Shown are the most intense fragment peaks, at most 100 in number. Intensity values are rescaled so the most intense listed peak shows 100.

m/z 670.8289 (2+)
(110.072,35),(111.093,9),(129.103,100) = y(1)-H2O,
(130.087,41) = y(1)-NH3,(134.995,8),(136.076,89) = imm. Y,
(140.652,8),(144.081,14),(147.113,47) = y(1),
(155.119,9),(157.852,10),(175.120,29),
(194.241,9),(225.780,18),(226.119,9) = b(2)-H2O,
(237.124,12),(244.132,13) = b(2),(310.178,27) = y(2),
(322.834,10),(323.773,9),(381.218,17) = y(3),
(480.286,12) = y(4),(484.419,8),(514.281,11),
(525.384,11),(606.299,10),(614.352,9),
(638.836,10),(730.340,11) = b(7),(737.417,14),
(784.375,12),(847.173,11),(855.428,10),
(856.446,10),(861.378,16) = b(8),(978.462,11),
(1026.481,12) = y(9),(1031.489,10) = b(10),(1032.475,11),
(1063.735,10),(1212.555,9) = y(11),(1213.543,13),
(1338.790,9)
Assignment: KDAAENTMVAYK
Assignment confidence: near certain
PTMs: none
Molecular formula: C57H93N15O20S
Measured neutral mass: 1339.643 Da
Residues whose order the peaks leave open: A4-T7

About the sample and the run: The sample under study is from Triticum aestivum. Conditions of this sample: material: protoplasts; genotype: transient expression of TaSGT1-GFP; treatment: bait TaSGT1-GFP; time: 16 h after transfection; extract: immunoprecipitation eluate. Proteins were digested with trypsin. Peptide fragmentation: HCD.